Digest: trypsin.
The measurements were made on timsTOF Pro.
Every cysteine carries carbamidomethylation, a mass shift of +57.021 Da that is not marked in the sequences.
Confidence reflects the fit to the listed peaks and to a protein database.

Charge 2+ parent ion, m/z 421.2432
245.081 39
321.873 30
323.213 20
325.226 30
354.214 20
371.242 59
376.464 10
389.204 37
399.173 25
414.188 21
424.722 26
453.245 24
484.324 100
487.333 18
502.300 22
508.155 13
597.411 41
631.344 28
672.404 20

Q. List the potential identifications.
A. EDLLVPR
P(correct): 98%

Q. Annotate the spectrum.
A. y4 484.324, y3 371.242, y5 597.411, b2 245.081, y3-17 354.214

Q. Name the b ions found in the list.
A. b2.

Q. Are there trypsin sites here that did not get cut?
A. Count: 0.

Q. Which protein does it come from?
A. Transcription termination factor Rho (rho, Q57AJ4), residues 371 to 377.

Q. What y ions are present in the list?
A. y3, y4 and y5.